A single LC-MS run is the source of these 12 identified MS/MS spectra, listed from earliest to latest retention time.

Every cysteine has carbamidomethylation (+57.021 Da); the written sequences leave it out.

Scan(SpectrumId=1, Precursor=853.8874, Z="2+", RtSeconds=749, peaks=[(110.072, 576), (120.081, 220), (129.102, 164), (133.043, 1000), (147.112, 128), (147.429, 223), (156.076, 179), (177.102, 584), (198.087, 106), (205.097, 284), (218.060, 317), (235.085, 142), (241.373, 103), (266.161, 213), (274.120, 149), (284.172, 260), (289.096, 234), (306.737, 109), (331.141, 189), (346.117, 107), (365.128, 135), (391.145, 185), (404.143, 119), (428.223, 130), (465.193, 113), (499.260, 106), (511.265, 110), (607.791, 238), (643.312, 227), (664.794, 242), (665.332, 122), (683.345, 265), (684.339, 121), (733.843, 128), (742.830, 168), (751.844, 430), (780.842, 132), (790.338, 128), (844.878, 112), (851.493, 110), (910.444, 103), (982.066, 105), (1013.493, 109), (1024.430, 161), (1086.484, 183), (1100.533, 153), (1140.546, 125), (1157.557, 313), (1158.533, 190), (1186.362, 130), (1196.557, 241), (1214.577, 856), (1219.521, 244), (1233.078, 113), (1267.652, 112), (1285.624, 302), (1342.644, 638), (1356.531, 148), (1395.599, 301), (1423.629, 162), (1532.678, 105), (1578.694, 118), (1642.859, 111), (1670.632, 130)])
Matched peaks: [(147.112, "y1 +K"), (284.172, "y2 +H"), (428.223, "y4 +GS"), (499.260, "y5 +A"), (683.345, "y7 +PS"), (1013.493, "y10 +SSR"), (1100.533, "y11 +S"), (1157.557, "y12 +G"), (1214.577, "y13 +G"), (607.791, "y13(2+)"), (1285.624, "y14 +A"), (643.312, "y14(2+)"), (1342.644, "y15 +G"), (751.844, "y16(2+) +C"), (205.097, "b2 +GF"), (365.128, "b3 +C"), (1024.430, "b11"), (1423.629, "b16"), (780.842, "b17(2+) +H"), (129.102, "y1-18"), (266.161, "y2-18"), (665.332, "y7-18"), (1140.546, "y12-17"), (1196.557, "y13-18"), (742.830, "y16-18(2+)"), (404.143, "b4-18"), (177.102, "a2"), (1395.599, "a16"), (844.878, "precursor-18(2+)"), (218.060, "internal-CG"), (289.096, "internal-CGA"), (346.117, "internal-CGAG"), (110.072, "imm(H)"), (120.081, "imm(F)"), (133.043, "imm(C(cam))")]
Ranking:
1. GFCGAGGSSSRPSAGSHK | almost certain, 99%
Calculated mass: 1705.7591 Da
Share of listed intensity explained: 70%

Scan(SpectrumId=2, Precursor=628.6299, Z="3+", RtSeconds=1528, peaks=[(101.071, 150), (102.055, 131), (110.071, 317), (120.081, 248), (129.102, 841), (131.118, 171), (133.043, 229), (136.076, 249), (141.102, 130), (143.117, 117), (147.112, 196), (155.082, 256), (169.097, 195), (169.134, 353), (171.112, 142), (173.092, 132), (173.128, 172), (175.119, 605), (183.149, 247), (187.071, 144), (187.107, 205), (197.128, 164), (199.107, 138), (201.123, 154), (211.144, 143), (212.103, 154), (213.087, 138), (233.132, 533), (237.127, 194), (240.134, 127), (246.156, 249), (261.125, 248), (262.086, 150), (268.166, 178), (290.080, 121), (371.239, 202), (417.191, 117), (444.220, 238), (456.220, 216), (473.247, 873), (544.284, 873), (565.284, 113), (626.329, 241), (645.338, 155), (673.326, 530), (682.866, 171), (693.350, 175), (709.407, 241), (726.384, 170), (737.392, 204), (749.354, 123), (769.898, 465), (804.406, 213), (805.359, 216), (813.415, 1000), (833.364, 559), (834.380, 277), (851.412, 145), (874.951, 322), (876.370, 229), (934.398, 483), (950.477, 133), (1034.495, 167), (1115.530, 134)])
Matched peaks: [(175.119, "y1 +R"), (473.247, "y4 +PNS"), (237.127, "y4(2+)"), (544.284, "y5 +A"), (673.326, "y6 +E"), (833.364, "y7 +C"), (934.398, "y8 +T"), (565.284, "b5"), (851.412, "b8 +QGT"), (950.477, "b9 +V"), (456.220, "y4-17"), (834.380, "b8-17"), (1034.495, "b10-17"), (101.071, "imm(Q)"), (102.055, "imm(E)"), (120.081, "imm(F)"), (133.043, "imm(C(cam))")]
Ranking:
1. KMASFQGTVTCEAPNSR | almost certain, 99%
Calculated mass: 1882.8666 Da
Share of listed intensity explained: 35%

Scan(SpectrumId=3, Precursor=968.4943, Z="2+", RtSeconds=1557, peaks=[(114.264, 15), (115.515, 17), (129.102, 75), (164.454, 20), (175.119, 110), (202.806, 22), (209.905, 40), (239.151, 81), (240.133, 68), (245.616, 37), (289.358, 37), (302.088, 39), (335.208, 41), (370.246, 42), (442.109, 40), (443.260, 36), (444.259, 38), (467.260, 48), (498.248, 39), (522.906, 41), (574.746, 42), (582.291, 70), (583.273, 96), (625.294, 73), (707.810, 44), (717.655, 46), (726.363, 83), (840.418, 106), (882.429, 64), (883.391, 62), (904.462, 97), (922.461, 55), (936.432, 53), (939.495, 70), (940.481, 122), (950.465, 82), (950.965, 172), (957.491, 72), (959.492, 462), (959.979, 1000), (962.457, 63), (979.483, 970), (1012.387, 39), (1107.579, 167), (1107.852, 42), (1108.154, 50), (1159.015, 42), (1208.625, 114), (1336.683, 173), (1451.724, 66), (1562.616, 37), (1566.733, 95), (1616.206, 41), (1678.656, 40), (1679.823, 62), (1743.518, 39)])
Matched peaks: [(175.119, "y1 +R"), (625.294, "y5"), (882.429, "y8 +GSL"), (979.483, "y9 +P"), (1107.579, "y10 +K"), (1208.625, "y11 +T"), (1336.683, "y12 +Q"), (1451.724, "y13 +D"), (726.363, "y13(2+)"), (1566.733, "y14 +D"), (1679.823, "y15 +L"), (840.418, "y15(2+)"), (904.462, "y16(2+) +K"), (370.246, "b3 +QKL"), (957.491, "b8"), (962.457, "y9-17"), (239.151, "b2-18"), (240.133, "b2-17"), (467.260, "b4-18"), (582.291, "b5-18"), (583.273, "b5-17"), (939.495, "b8-18"), (940.481, "b8-17"), (959.492, "precursor-18(2+)"), (959.979, "precursor-17(2+)")]
Ranking:
1. QKLDDQTKPGSLSFSER | almost certain, 99%
Calculated mass: 1934.9698 Da
Share of listed intensity explained: 75%

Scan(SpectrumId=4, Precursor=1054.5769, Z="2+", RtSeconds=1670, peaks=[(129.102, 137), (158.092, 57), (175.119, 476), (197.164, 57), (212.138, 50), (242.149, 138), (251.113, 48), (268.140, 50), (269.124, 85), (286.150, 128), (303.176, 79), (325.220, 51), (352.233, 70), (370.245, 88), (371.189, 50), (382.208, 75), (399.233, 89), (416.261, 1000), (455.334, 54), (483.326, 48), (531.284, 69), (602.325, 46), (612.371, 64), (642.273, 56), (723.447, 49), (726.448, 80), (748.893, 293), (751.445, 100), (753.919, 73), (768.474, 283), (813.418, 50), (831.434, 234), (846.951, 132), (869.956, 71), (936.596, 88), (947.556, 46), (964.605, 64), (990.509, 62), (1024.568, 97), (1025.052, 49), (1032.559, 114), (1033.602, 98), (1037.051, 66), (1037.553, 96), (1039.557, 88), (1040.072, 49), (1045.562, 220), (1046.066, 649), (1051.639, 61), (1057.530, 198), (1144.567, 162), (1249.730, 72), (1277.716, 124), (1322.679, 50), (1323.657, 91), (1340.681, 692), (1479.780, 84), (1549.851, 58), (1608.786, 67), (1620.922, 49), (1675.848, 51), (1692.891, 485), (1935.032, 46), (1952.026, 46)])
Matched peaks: [(175.119, "y1 +R"), (303.176, "y2 +Q"), (416.261, "y3 +L"), (531.284, "y4 +D"), (602.325, "y5 +A"), (831.434, "y7 +TQ"), (1057.530, "y9 +PE"), (1144.567, "y10 +S"), (1340.681, "y12 +PV"), (748.893, "y13(2+) +R"), (813.418, "y14(2+) +E"), (869.956, "y15(2+) +L"), (370.245, "b3 +KLQ"), (483.326, "b4 +L"), (612.371, "b5 +E"), (768.474, "b6 +R"), (964.605, "b8 +PV"), (1051.639, "b9 +S"), (1277.716, "b11 +PE"), (753.919, "b13(2+) +TQ"), (1692.891, "b15 +AD"), (846.951, "b15(2+)"), (158.092, "y1-17"), (286.150, "y2-17"), (399.233, "y3-17"), (1322.679, "y12-18"), (1323.657, "y12-17"), (1608.786, "y14-17"), (352.233, "b3-18"), (751.445, "b6-17"), (947.556, "b8-17"), (1675.848, "b15-17"), (455.334, "a4"), (936.596, "a8"), (1249.730, "a11"), (1045.562, "precursor-18(2+)"), (1046.066, "precursor-17(2+)"), (242.149, "internal-LQ"), (371.189, "internal-QLE"), (642.273, "internal-PETQAD")]
Ranking:
1. KLQLERPVSPETQADLQR | almost certain, 99%
Calculated mass: 2107.1386 Da
Share of listed intensity explained: 80%

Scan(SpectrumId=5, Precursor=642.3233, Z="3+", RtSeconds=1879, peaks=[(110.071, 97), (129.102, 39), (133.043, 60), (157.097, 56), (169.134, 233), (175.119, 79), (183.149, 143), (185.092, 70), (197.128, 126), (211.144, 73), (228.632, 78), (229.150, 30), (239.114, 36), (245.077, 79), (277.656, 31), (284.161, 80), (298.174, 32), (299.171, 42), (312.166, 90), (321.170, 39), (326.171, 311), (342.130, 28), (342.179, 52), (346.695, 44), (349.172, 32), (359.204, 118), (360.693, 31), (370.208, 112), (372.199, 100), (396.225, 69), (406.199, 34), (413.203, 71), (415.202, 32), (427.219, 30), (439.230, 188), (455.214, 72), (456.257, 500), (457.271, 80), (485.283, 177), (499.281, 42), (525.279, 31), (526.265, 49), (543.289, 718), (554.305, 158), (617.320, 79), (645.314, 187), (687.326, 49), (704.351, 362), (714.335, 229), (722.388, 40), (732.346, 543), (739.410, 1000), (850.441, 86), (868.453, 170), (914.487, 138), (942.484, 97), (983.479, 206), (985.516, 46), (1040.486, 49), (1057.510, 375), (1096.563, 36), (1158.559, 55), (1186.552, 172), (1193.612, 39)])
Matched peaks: [(175.119, "y1 +R"), (359.204, "y3 +PS"), (456.257, "y4 +P"), (228.632, "y4(2+)"), (543.289, "y5 +S"), (739.410, "y7 +PV"), (370.208, "y7(2+)"), (868.453, "y8 +E"), (983.479, "y9 +D"), (1096.563, "y10 +L"), (1193.612, "y11 +P"), (372.199, "b4"), (485.283, "b5 +L"), (645.314, "b6 +C"), (732.346, "b7 +S"), (415.202, "b8(2+) +P"), (942.484, "b9 +L"), (1057.510, "b10 +D"), (1186.552, "b11 +E"), (342.179, "y3-17"), (439.230, "y4-17"), (525.279, "y5-18"), (526.265, "y5-17"), (722.388, "y7-17"), (850.441, "y8-18"), (714.335, "b7-18"), (406.199, "b8-18(2+)"), (1040.486, "b10-17"), (617.320, "a6"), (704.351, "a7"), (914.487, "a9"), (1158.559, "a11"), (157.097, "internal-SP-28"), (169.134, "internal-PV-28"), (183.149, "internal-PL-28"), (185.092, "internal-SP"), (197.128, "internal-PV"), (211.144, "internal-PL"), (245.077, "internal-DE"), (284.161, "internal-PVS"), (298.174, "internal-SPL"), (326.171, "internal-PLD"), (342.130, "internal-DEP"), (413.203, "internal-SPLD"), (455.214, "internal-PLDE"), (133.043, "imm(C(cam))")]
Ranking:
1. RAGSLCSPLDEPVSPPSR | almost certain, 99%
Calculated mass: 1923.9473 Da
Share of listed intensity explained: 88%

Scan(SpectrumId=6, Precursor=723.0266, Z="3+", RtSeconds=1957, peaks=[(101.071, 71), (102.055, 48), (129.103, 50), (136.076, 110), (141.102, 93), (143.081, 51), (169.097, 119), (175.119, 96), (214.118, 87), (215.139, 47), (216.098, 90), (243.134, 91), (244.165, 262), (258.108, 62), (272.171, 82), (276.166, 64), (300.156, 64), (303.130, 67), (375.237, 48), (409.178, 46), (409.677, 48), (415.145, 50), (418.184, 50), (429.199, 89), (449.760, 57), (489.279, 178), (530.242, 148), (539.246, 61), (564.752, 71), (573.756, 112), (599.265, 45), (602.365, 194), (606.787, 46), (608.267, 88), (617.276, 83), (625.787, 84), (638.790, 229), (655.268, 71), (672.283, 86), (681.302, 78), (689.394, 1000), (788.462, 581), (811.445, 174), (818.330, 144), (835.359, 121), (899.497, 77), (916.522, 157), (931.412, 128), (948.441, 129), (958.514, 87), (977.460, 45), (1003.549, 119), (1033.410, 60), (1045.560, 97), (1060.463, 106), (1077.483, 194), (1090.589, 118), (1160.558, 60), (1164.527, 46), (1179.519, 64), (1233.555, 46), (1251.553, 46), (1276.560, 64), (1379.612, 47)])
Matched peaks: [(175.119, "y1 +R"), (276.166, "y2 +T"), (375.237, "y3 +V"), (489.279, "y4 +N"), (602.365, "y5 +L"), (689.394, "y6 +S"), (788.462, "y7 +V"), (916.522, "y8 +Q"), (1003.549, "y9 +S"), (1090.589, "y10 +S"), (258.108, "b2 +QE"), (835.359, "b6"), (418.184, "b6(2+)"), (948.441, "b7 +L"), (1077.483, "b8 +E"), (539.246, "b8(2+)"), (1164.527, "b9 +S"), (1251.553, "b10 +S"), (1379.612, "b11 +Q"), (899.497, "y8-17"), (449.760, "y8-18(2+)"), (655.268, "b5-17"), (818.330, "b6-17"), (409.178, "b6-18(2+)"), (409.677, "b6-17(2+)"), (931.412, "b7-17"), (1060.463, "b8-17"), (530.242, "b8-18(2+)"), (573.756, "b9-18(2+)"), (1233.555, "b10-18"), (617.276, "b10-18(2+)"), (681.302, "b11-18(2+)"), (101.071, "a1"), (214.118, "internal-NV"), (215.139, "internal-LE-28"), (216.098, "internal-SQ"), (243.134, "internal-LE"), (303.130, "internal-SSQ"), (102.055, "imm(E)"), (136.076, "imm(Y)")]
Ranking:
1. QEEREYLESSQVSLNVTR | almost certain, 99%
Calculated mass: 2166.0553 Da
Share of listed intensity explained: 70%

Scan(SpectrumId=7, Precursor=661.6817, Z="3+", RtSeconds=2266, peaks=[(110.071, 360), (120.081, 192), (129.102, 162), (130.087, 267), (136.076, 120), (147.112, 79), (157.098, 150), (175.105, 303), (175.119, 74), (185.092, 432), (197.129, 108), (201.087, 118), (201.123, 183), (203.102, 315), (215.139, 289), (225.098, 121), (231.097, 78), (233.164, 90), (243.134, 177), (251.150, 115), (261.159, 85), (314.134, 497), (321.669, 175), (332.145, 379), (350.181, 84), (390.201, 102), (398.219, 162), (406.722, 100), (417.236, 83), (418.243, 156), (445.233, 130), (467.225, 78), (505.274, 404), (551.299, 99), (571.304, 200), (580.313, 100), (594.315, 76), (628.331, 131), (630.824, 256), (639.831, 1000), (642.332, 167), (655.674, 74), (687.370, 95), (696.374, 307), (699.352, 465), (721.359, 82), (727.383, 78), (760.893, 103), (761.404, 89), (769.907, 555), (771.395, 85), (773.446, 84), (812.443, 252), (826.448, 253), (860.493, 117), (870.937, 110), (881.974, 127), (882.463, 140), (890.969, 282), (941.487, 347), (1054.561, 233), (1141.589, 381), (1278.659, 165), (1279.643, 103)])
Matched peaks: [(175.119, "y1 +R"), (418.243, "y4 +AAT"), (505.274, "y5 +S"), (642.332, "y6 +H"), (321.669, "y6(2+)"), (699.352, "y7 +G"), (350.181, "y7(2+)"), (812.443, "y8 +L"), (406.722, "y8(2+)"), (941.487, "y9 +E"), (1054.561, "y10 +L"), (1141.589, "y11 +S"), (571.304, "y11(2+)"), (1278.659, "y12 +H"), (639.831, "y12(2+)"), (696.374, "y13(2+) +I"), (769.907, "y14(2+) +F"), (826.448, "y15(2+) +I"), (551.299, "y15(3+)"), (890.969, "y16(2+) +E"), (594.315, "y16(3+)"), (203.102, "b2 +TT"), (332.145, "b3 +E"), (445.233, "b4 +I"), (630.824, "y12-18(2+)"), (760.893, "y14-18(2+)"), (761.404, "y14-17(2+)"), (881.974, "y16-18(2+)"), (882.463, "y16-17(2+)"), (185.092, "b2-18"), (314.134, "b3-18"), (687.370, "b6-18"), (175.105, "a2"), (417.236, "a4"), (655.674, "precursor-18(3+)"), (201.123, "internal-SL"), (215.139, "internal-EI-28"), (225.098, "internal-HS"), (231.097, "internal-TE"), (233.164, "internal-IF-28"), (243.134, "internal-EI"), (251.150, "internal-IH"), (261.159, "internal-IF"), (390.201, "internal-EIF"), (398.219, "internal-FIH"), (467.225, "internal-HSLE"), (110.071, "imm(H)"), (120.081, "imm(F)")]
Ranking:
1. TTEIFIHSLELGHSAATR | almost certain, 99%
Calculated mass: 1982.0221 Da
Share of listed intensity explained: 85%

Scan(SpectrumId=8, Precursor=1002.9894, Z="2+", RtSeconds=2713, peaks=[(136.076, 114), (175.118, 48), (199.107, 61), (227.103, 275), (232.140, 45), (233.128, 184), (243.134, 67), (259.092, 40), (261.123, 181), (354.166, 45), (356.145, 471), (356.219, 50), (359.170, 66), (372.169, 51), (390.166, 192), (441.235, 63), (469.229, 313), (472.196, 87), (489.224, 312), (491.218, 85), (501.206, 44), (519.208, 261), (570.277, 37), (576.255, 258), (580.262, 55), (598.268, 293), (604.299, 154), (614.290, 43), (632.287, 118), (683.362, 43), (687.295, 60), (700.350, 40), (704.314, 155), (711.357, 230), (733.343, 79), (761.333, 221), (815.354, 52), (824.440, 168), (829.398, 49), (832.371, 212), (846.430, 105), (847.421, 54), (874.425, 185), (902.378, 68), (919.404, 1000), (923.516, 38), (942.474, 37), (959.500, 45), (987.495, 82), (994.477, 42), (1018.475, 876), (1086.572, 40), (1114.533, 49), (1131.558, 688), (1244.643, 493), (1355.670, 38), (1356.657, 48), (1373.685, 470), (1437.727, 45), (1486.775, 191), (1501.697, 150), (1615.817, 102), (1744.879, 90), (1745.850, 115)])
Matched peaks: [(175.118, "y1 +R"), (232.140, "y2 +G"), (489.224, "y4 +PC"), (576.255, "y5 +S"), (704.314, "y6 +Q"), (832.371, "y7 +Q"), (919.404, "y8 +S"), (1018.475, "y9 +V"), (1131.558, "y10 +L"), (1244.643, "y11 +L"), (1373.685, "y12 +E"), (1486.775, "y13 +L"), (1615.817, "y14 +E"), (261.123, "b2 +YP"), (390.166, "b3 +E"), (519.208, "b4 +E"), (632.287, "b5 +L"), (761.333, "b6 +E"), (874.425, "b7 +L"), (987.495, "b8 +L"), (1086.572, "b9 +V"), (472.196, "y4-17"), (687.295, "y6-17"), (815.354, "y7-17"), (902.378, "y8-17"), (1114.533, "y10-17"), (1355.670, "y12-18"), (1356.657, "y12-17"), (614.290, "b5-18"), (233.128, "a2"), (604.299, "a5"), (733.343, "a6"), (846.430, "a7"), (994.477, "precursor-17(2+)"), (199.107, "internal-PE-28"), (227.103, "internal-PE"), (243.134, "internal-EL"), (259.092, "internal-EE"), (356.145, "internal-PEE"), (356.219, "internal-LEL"), (469.229, "internal-PEEL"), (598.268, "internal-PEELE"), (711.357, "internal-PEELEL"), (136.076, "imm(Y)")]
Ranking:
1. YPEELELLVSQQSPCGR | almost certain, 99%
Calculated mass: 2003.9622 Da
Share of listed intensity explained: 87%

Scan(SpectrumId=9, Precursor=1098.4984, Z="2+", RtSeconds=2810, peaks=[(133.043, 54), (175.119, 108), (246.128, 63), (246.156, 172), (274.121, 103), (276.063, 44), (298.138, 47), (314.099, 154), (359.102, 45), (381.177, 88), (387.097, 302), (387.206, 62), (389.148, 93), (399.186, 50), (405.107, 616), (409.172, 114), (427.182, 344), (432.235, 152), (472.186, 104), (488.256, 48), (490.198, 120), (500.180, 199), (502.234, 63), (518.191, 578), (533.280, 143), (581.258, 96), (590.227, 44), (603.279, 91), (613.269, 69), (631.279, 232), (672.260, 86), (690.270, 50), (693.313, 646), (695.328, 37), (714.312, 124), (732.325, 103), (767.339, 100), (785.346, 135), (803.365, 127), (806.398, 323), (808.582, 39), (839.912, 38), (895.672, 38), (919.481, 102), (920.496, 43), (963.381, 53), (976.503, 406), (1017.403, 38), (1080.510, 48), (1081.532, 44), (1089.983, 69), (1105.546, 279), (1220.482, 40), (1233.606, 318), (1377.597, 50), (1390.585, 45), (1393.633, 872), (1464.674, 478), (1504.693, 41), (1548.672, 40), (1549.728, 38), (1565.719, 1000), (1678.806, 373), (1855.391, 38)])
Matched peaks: [(175.119, "y1 +R"), (246.156, "y2 +A"), (432.235, "y3 +W"), (533.280, "y4 +T"), (693.313, "y5 +C"), (806.398, "y6 +I"), (919.481, "y7 +L"), (976.503, "y8 +G"), (1105.546, "y9 +E"), (1233.606, "y10 +Q"), (1393.633, "y11 +C"), (1464.674, "y12 +A"), (1565.719, "y13 +T"), (1678.806, "y14 +I"), (839.912, "y14(2+)"), (405.107, "b3 +EDC"), (518.191, "b4 +I"), (631.279, "b5 +I"), (732.325, "b6 +T"), (803.365, "b7 +A"), (963.381, "b8 +C"), (1220.482, "b10 +QE"), (1390.585, "b12 +GL"), (387.097, "b3-18"), (500.180, "b4-18"), (613.269, "b5-18"), (714.312, "b6-18"), (785.346, "b7-18"), (490.198, "a4"), (603.279, "a5"), (1089.983, "precursor-17(2+)"), (246.128, "internal-CI-28"), (274.121, "internal-CI"), (276.063, "internal-DC"), (387.206, "internal-CII"), (389.148, "internal-DCI"), (488.256, "internal-CIIT"), (502.234, "internal-DCII"), (133.043, "imm(C(cam))")]
Ranking:
1. EDCIITACQEGLICTWAR | almost certain, 99%
Calculated mass: 2194.9809 Da
Share of listed intensity explained: 83%

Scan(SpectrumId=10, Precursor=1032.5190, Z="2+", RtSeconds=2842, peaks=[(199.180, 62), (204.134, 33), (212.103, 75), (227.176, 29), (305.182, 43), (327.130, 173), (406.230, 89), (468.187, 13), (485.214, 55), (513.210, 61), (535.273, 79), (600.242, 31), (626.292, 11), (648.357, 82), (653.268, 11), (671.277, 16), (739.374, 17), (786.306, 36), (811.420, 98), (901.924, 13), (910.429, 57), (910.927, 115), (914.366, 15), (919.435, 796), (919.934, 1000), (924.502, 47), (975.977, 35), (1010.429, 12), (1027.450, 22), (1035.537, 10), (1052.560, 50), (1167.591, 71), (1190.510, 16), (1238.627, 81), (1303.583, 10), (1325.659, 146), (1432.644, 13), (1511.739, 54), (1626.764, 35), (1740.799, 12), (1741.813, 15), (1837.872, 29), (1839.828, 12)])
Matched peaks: [(204.134, "y2 +GK"), (305.182, "y3 +T"), (406.230, "y4 +T"), (535.273, "y5 +E"), (648.357, "y6 +L"), (811.420, "y7 +Y"), (924.502, "y8 +L"), (1052.560, "y9 +Q"), (1167.591, "y10 +D"), (1238.627, "y11 +A"), (1325.659, "y12 +S"), (1511.739, "y13 +W"), (1626.764, "y14 +D"), (1740.799, "y15 +N"), (1837.872, "y16 +P"), (919.435, "y16(2+)"), (975.977, "y17(2+) +L"), (227.176, "b2 +LL"), (739.374, "b6"), (1035.537, "y9-17"), (910.429, "y16-18(2+)"), (910.927, "y16-17(2+)"), (199.180, "a2"), (212.103, "internal-PN"), (327.130, "internal-PND"), (513.210, "internal-PNDW"), (600.242, "internal-PNDWS"), (671.277, "internal-PNDWSA"), (919.934, "y16(2+) 13C"), (1741.813, "y15 13C")]
Ranking:
1. LLPNDWSADQLYLETTGK | almost certain, 99%
Calculated mass: 2063.0211 Da
Share of listed intensity explained: 94%

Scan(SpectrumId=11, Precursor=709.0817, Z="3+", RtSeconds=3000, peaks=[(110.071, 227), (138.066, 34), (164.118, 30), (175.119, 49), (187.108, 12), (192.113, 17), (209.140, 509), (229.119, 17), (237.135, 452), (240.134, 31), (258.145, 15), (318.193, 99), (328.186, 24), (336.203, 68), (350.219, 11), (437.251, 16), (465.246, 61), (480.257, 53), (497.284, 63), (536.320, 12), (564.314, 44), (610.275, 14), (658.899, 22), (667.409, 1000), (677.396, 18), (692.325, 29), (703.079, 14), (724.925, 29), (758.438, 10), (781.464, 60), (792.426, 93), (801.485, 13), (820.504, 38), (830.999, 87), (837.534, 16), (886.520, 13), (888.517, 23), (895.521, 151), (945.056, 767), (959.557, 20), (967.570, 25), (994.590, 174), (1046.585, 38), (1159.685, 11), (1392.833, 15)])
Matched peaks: [(175.119, "y1 +R"), (497.284, "y4 +PPQ"), (820.504, "y7 +PLL"), (967.570, "y8 +F"), (667.409, "y11(2+) +PIR"), (724.925, "y12(2+) +D"), (781.464, "y13(2+) +L"), (830.999, "y14(2+) +V"), (895.521, "y15(2+) +E"), (945.056, "y16(2+) +V"), (994.590, "y17(2+) +V"), (237.135, "b2 +HV"), (336.203, "b3 +V"), (465.246, "b4 +E"), (564.314, "b5 +V"), (677.396, "b6 +L"), (792.426, "b7 +D"), (758.438, "b13(2+)"), (480.257, "y4-17"), (658.899, "y11-17(2+)"), (886.520, "y15-18(2+)"), (318.193, "b3-18"), (209.140, "a2"), (437.251, "a4"), (536.320, "a5"), (703.079, "precursor-18(3+)"), (229.119, "internal-VE"), (328.186, "internal-VVE"), (110.071, "imm(H)")]
Ranking:
1. HVVEVLDPIRFPLLPPQR | almost certain, 99%
Calculated mass: 2124.2208 Da
Share of listed intensity explained: 93%

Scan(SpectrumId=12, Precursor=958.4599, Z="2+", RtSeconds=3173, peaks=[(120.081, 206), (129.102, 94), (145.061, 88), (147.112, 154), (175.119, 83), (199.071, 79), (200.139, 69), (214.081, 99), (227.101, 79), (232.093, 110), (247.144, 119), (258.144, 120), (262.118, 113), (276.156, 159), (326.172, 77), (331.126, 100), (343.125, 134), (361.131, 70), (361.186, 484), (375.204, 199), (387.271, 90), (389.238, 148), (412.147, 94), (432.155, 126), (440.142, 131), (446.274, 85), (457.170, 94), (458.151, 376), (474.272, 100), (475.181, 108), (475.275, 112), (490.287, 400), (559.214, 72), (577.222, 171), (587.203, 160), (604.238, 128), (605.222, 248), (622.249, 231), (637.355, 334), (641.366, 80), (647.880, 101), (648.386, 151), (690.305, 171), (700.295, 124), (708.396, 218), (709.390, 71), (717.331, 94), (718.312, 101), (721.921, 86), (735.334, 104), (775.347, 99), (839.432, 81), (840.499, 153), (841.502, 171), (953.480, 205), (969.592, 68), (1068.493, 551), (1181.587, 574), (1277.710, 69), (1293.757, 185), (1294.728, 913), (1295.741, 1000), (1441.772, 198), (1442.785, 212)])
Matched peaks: [(147.112, "y1 +K"), (276.156, "y2 +E"), (389.238, "y3 +L"), (490.287, "y4 +T"), (637.355, "y5 +F"), (708.396, "y6 +A"), (839.432, "y7 +M"), (953.480, "y8 +N"), (1068.493, "y9 +D"), (1181.587, "y10 +I"), (145.061, "b2 +SG"), (232.093, "b3 +S"), (361.131, "b4 +E"), (475.181, "b5 +N"), (622.249, "b6 +F"), (735.334, "b7 +L"), (129.102, "y1-18"), (258.144, "y2-18"), (214.081, "b3-18"), (343.125, "b4-18"), (457.170, "b5-18"), (458.151, "b5-17"), (604.238, "b6-18"), (605.222, "b6-17"), (717.331, "b7-18"), (718.312, "b7-17"), (262.118, "internal-NF"), (331.126, "internal-SEN"), (375.204, "internal-NFL"), (432.155, "internal-DNMA"), (120.081, "imm(F)")]
Ranking:
1. SGSENFLIDNMAFTLEK | almost certain, 99%
Calculated mass: 1914.9033 Da
Share of listed intensity explained: 50%

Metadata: Tandem mass spectra were obtained by HCD. Sample: chemically synthesised peptides.